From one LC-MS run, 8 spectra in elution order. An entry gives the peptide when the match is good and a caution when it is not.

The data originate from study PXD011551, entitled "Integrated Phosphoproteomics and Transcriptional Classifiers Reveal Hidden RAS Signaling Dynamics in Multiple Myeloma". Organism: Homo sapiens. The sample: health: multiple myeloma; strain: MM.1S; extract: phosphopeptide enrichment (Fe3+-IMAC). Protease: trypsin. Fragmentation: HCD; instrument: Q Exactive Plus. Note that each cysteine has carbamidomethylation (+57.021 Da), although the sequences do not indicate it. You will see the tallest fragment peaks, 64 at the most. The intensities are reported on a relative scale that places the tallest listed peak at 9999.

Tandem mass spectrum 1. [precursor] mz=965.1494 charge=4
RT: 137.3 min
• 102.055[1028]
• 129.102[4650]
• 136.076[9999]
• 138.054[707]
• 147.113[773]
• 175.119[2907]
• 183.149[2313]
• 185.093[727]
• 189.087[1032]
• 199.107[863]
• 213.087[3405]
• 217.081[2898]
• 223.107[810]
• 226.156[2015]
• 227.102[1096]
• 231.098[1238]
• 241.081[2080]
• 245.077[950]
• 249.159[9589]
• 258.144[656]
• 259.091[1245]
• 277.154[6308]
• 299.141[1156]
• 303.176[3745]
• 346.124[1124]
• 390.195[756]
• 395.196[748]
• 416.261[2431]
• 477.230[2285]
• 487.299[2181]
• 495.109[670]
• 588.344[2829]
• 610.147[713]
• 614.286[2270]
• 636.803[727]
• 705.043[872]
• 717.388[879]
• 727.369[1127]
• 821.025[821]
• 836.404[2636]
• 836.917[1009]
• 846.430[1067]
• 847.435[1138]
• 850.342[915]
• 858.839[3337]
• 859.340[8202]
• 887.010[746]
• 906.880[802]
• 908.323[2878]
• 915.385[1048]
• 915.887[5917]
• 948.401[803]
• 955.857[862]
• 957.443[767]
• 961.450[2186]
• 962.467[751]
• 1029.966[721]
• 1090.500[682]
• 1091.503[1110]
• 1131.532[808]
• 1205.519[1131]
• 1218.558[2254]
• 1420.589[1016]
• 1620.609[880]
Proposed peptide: IYYS[Phospho]EETSSDQGNEDEEEPKEVSSSTELHSNEK picked at isotope +1
Confidence in the match: 25%
Next best: IYYSEETS[Phospho]SDQGNEDEEEPKEVSSSTELHSNEK picked at isotope +1 (20%); IYY[Phospho]SEETSSDQGNEDEEEPKEVSSSTELHSNEK picked at isotope +1 (15%); IYYSEETSS[Phospho]DQGNEDEEEPKEVSSSTELHSNEK picked at isotope +1 (15%)
Same sequence; the site is what is uncertain.
Neutral mass: 3856.568 Da (M+1 peak)
Identified fragments, assuming the first:
102.055 immonium E
129.102 y1-H2O
136.076 immonium Y
147.113 y1
249.159 a2
258.144 y2-H2O
277.154 b2
299.141 y5-NH3(2+)
390.195 y3
477.230 y4
614.286 y5
727.369 y6
836.404 y15(2+)
1029.966 y18(2+)
1131.532 y10
1218.558 y11

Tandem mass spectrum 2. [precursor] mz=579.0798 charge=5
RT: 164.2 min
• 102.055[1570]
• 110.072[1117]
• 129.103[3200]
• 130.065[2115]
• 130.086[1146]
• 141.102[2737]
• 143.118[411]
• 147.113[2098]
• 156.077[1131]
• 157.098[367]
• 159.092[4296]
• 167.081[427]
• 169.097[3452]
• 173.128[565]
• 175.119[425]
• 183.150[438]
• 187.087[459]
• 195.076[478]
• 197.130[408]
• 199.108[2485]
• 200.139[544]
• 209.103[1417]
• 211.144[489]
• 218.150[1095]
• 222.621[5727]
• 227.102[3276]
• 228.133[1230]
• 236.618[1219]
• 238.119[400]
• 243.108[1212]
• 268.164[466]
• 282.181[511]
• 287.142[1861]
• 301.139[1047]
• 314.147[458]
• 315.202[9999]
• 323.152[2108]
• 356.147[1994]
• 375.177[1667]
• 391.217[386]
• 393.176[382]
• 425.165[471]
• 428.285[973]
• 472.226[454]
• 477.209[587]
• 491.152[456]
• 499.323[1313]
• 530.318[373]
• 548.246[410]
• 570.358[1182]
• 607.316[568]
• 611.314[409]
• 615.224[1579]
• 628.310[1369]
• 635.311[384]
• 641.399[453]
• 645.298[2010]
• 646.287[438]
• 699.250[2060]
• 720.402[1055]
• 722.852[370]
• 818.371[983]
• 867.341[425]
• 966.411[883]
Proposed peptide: HAPS[Phospho]PEPAVQGTGVAGVPEESGDAAAIPAK picked at isotope +1
Confidence in the match: 90%
Bond coverage: 12 of 29
Neutral mass: 2890.363 Da (M+1 peak)
Order not shown by the fragments: H1-A2, P3-E6, P7-A8, Q10-V17, P18-D23
Identified fragments:
102.055 immonium E
110.072 immonium H
129.103 y1-H2O
130.086 y1-NH3
147.113 y1
200.139 y2-H2O
209.103 b2
218.150 y2
228.133 internal GVA
236.618 b5-H3PO4(2+)
268.164 internal PAV
282.181 internal AIP
301.139 b6-H3PO4(2+)
315.202 y3
356.147 internal PEE
375.177 b4-H3PO4
425.165 b8-H2O(2+)
428.285 y4
472.226 b5-H3PO4
491.152 internal PS[Phospho]PE
499.323 y5
570.358 y6
615.224 internal PEESGD
628.310 y13(2+)
641.399 y7
699.250 b6
818.371 b17(2+)
867.341 b8
966.411 b9

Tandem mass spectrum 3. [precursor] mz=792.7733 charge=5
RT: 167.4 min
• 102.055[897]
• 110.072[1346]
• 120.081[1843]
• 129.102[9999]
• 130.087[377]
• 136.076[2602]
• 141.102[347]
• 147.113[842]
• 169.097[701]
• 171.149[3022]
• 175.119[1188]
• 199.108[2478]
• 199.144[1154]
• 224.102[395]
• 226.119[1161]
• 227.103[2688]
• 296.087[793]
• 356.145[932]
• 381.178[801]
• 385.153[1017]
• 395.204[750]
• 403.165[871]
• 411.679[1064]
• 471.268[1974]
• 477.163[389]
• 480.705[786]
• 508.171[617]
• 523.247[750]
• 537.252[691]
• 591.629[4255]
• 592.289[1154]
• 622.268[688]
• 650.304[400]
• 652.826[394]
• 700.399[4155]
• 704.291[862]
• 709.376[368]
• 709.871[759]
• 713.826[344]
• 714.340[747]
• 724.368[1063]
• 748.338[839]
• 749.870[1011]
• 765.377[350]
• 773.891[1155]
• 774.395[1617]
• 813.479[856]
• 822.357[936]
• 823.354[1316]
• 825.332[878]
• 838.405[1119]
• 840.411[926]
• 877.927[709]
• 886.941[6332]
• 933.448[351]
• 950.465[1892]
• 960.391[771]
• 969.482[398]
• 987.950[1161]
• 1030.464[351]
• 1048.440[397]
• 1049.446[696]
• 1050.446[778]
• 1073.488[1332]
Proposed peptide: VVKPESNDKETEAAYES[Phospho]DIPEELCGHHLPQQSLK picked at isotope +2
Confidence in the match: 65%
Next best: VVKPESNDKETEAAY[Phospho]ESDIPEELCGHHLPQQSLK picked at isotope +2 (20%)
Same sequence; the site is what is uncertain.
Neutral mass: 3958.830 Da (M+2 peak)
Identified fragments, assuming the first:
102.055 immonium E
110.072 immonium H
129.102 y1-H2O
130.087 y1-NH3
136.076 immonium Y
147.113 y1
171.149 a2
199.144 b2
356.145 internal PEE
385.153 internal ELC-H2O
403.165 internal ELC
591.629 y15(3+)
652.826 y11(2+)
700.399 y6
709.376 y12(2+)
749.870 b14(2+)
765.377 y13-NH3(2+)
773.891 y13(2+)
774.395 y13(2+) M+1
813.479 y7
838.405 y14(2+)
877.927 y15-H2O(2+)
886.941 y15(2+)
987.950 b18-H3PO4(2+)
1030.464 y26(3+)

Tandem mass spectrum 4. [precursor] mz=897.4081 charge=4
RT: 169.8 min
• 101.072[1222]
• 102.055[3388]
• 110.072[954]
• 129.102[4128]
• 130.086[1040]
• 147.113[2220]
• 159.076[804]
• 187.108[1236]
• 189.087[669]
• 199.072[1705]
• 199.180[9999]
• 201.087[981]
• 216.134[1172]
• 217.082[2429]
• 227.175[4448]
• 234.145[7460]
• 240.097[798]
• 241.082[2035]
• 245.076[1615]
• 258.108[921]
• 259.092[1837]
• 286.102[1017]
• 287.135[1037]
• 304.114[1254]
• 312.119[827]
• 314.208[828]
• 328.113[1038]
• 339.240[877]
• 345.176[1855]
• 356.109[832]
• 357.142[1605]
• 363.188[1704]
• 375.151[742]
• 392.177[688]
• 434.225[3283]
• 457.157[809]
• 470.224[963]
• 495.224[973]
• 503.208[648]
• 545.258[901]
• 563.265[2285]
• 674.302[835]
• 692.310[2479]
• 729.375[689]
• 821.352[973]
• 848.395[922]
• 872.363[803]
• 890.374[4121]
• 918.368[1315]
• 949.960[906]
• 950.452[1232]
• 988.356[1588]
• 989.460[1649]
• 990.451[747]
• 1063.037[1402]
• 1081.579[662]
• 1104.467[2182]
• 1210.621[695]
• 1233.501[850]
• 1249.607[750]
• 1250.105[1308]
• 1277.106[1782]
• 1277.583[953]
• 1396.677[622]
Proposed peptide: LLSESAQPLKKVEEEQEADEEDVS[Phospho]EEEAESK picked at isotope +2
Confidence in the match: 99%
Bond coverage: 12 of 30
Neutral mass: 3585.603 Da (M+2 peak)
Order not shown by the fragments: E4-Q7, P8-D19, E20-V23
Identified fragments:
101.072 immonium Q
102.055 immonium E
129.102 y1-H2O
130.086 y1-NH3
147.113 y1
159.076 internal SA
189.087 internal SE-CO
199.072 internal SE-H2O
199.180 a2
201.087 internal EA
216.134 y2-H2O
217.082 internal SE
227.175 b2
234.145 y2
240.097 internal EQ-H2O
241.082 internal EE-H2O
245.076 internal DE
258.108 internal EQ
259.092 internal EE
286.102 internal SES-H2O
287.135 internal SAQ
304.114 internal SES
314.208 b3
339.240 internal PLK
345.176 y3-H2O
363.188 y3
375.151 internal SESA
434.225 y4
495.224 y9-H3PO4(2+)
545.258 y5-H2O
563.265 y5
674.302 y6-H2O
692.310 y6
729.375 b7
821.352 y7
890.374 y8-H3PO4
988.356 y8
1063.037 b19(2+)
1104.467 y10-H3PO4
1233.501 y11-H3PO4

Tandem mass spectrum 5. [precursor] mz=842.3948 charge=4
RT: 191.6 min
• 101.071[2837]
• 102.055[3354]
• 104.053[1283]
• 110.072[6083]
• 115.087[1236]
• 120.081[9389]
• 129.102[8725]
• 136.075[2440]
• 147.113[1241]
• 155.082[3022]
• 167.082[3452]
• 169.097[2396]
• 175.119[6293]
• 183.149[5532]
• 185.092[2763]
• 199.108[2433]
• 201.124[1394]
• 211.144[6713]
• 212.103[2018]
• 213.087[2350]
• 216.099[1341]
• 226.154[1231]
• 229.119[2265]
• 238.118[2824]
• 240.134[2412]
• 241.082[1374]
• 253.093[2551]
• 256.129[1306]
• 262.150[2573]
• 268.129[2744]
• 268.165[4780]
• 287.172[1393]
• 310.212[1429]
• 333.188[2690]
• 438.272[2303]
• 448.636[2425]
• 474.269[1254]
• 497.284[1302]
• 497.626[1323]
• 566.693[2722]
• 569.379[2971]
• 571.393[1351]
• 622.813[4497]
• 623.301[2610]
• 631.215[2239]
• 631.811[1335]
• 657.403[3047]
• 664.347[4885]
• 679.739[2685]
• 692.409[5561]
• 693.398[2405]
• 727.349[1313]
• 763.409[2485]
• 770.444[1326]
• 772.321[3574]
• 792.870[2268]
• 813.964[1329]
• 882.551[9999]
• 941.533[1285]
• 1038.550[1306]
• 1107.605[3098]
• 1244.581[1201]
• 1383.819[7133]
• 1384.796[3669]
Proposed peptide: HDS[Phospho]SGSGHS[Phospho]AFEPLVASGVPASFVPKPGSLKR picked at isotope +1
Confidence in the match: 20%
Next best: HDSSGS[Phospho]GHS[Phospho]AFEPLVASGVPASFVPKPGSLKR picked at isotope +1 (15%); HDSS[Phospho]GSGHS[Phospho]AFEPLVASGVPASFVPKPGSLKR picked at isotope +1 (15%); HDS[Phospho]SGS[Phospho]GHSAFEPLVASGVPASFVPKPGSLKR picked at isotope +1 (15%)
Same sequence; the site is what is uncertain.
Neutral mass: 3365.550 Da (M+1 peak)
Identified fragments, assuming the first:
102.055 immonium E
110.072 immonium H
120.081 immonium F
175.119 y1
216.099 internal ASG
238.118 internal PAS-H2O
253.093 b2
256.129 internal PAS
268.165 internal VPA
310.212 internal PLV
497.626 b9-H2O(2+)
566.693 b11-H3PO4(2+)
631.215 b12-H3PO4(2+)
657.403 y6
679.739 b13-H3PO4(2+)
692.409 y13(2+)
770.444 y15(2+)
813.964 y16(2+)
882.551 y8
1383.819 y13

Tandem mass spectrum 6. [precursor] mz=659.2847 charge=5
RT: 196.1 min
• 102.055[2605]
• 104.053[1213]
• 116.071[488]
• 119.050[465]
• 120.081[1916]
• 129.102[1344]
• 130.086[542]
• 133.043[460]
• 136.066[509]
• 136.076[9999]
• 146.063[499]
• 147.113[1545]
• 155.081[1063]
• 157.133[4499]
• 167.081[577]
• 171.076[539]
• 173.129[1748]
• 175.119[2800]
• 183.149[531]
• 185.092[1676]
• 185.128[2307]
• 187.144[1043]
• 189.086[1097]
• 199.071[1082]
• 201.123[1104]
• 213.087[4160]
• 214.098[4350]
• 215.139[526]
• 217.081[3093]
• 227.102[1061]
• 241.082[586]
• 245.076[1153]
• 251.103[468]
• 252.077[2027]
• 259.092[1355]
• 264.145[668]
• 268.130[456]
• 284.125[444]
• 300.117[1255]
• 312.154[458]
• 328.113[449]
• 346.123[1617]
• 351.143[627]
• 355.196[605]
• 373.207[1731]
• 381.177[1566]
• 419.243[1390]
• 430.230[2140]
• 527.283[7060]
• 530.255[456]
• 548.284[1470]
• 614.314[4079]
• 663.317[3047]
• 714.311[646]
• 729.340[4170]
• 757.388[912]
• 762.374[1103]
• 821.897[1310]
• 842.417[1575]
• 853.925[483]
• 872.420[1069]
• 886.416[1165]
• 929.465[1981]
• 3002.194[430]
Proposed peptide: ALSEEMADTLEEGSAS[Phospho]PTSPDYSLDSPGPEK picked at isotope +2
Confidence in the match: 30%
Next best: ALSEEMADTLEEGSASPTS[Phospho]PDYSLDSPGPEK picked at isotope +2 (25%); ALS[Phospho]EEMADTLEEGSASPTSPDYSLDSPGPEK picked at isotope +2 (10%); ALSEEMADTLEEGS[Phospho]ASPTSPDYSLDSPGPEK picked at isotope +2 (10%)
Same sequence; the site is what is uncertain.
Neutral mass: 3291.387 Da (M+2 peak)
Identified fragments, assuming the first:
102.055 immonium E
104.053 immonium M
129.102 y1-H2O
130.086 y1-NH3
136.076 immonium Y
147.113 y1
155.081 internal PG
157.133 a2
167.081 internal SP-H2O
171.076 internal TS-H2O
173.129 internal LS-CO
185.092 internal SP
185.128 b2
187.144 internal TL-CO
189.086 internal TS
199.071 internal SE-H2O
201.123 internal LS
213.087 internal PD
215.139 internal TL
217.081 internal SE
227.102 internal PE
241.082 internal EE-H2O
251.103 internal YS
259.092 internal EE
264.145 y5(2+)
284.125 internal GPE
300.117 internal SPD
328.113 internal SEE-H2O
346.123 internal SEE
355.196 y3-H2O
373.207 y3
381.177 internal PGPE
430.230 y4
527.283 y5
614.314 y6
714.311 b7-H2O
729.340 y7
929.465 y9
3002.194 y28-NH3

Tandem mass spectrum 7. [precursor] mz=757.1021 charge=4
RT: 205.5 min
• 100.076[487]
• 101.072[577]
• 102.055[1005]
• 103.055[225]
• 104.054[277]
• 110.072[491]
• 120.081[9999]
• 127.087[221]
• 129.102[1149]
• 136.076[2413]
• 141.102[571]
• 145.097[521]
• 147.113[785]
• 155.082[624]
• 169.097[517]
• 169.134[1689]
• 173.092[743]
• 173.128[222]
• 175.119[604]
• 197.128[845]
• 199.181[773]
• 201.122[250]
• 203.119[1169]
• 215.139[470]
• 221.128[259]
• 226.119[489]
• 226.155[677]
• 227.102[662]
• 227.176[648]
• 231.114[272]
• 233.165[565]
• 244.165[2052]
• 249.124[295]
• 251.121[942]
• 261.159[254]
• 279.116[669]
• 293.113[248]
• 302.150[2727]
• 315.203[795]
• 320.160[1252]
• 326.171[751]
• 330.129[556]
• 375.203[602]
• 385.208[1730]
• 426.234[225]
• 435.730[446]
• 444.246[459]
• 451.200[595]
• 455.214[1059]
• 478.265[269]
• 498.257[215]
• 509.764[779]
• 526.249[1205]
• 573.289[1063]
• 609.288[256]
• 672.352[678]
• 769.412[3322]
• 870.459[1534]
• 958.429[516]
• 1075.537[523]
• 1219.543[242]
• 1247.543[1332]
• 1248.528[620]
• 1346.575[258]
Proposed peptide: ATFMVGS[Phospho]YGPRPEEYEFLTPVEEAPK picked at isotope +1
Confidence in the match: 50%
Next best: ATFMVGSY[Phospho]GPRPEEYEFLTPVEEAPK picked at isotope +1 (25%); ATFMVGSYGPRPEEY[Phospho]EFLTPVEEAPK picked at isotope +1 (15%)
Same sequence; the site is what is uncertain.
Neutral mass: 3024.379 Da (M+1 peak)
Identified fragments, assuming the first:
102.055 immonium E
104.054 immonium M
120.081 immonium F
129.102 y1-H2O
136.076 immonium Y
141.102 internal AP-CO
145.097 a2
147.113 y1
155.082 b2-H2O
169.097 internal AP
169.134 internal PV-CO
173.092 b2
197.128 internal PV
203.119 internal MV-CO
215.139 internal LT
221.128 internal TF-CO
226.155 y2-H2O
227.102 internal PE
231.114 internal MV
233.165 internal FL-CO
244.165 y2
249.124 internal TF
251.121 internal FM-CO
261.159 internal FL
279.116 internal FM
293.113 internal EY
302.150 b3-H2O
315.203 y3
320.160 b3
326.171 internal PVE
330.129 internal EEA
385.208 y7(2+)
426.234 y4-H2O
435.730 y8(2+)
444.246 y4
451.200 b4
455.214 internal PVEE
526.249 internal PVEEA
573.289 y5
672.352 y6
769.412 y7
870.459 y8
1346.575 b23-H2O(2+)

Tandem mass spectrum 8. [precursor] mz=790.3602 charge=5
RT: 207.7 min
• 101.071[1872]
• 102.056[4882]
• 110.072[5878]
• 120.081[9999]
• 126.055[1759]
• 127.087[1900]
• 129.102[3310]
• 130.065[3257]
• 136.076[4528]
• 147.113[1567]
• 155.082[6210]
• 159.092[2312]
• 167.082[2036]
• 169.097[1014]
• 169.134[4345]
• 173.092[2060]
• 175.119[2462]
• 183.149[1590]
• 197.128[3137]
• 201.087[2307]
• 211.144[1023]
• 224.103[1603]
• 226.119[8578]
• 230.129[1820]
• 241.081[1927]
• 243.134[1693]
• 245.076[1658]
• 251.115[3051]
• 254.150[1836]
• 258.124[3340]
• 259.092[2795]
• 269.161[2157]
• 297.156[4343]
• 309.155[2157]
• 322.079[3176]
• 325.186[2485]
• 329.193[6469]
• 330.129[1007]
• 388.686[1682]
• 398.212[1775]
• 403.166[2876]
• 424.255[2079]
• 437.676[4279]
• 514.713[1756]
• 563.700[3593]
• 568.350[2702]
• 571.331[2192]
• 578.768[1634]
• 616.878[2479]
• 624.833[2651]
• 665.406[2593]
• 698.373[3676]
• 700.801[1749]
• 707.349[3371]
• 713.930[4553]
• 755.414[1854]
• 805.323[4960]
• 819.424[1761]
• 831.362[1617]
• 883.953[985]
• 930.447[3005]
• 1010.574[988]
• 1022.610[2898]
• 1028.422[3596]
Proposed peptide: WAPVGAVAEARPGATAFLEEATAEEPGAAPGS[Phospho]PPDS[Phospho]PGR picked at isotope +1
Confidence in the match: 60%
Neutral mass: 3946.765 Da (M+1 peak)
Identified fragments:
102.056 immonium E
120.081 immonium F
159.092 immonium W
175.119 y1
226.119 internal PGA
230.129 a2
254.150 internal PVG
258.124 b2
297.156 internal PGAA
322.079 internal PGS[Phospho]
325.186 internal APVG
329.193 y3
330.129 internal EEA
398.212 y4-H3PO4
403.166 y7(2+)
424.255 internal PVGAV
437.676 y8-H3PO4(2+)
514.713 y10-H3PO4(2+)
563.700 y10(2+)
707.349 y7-H3PO4
805.323 y7
1028.422 y10-H3PO4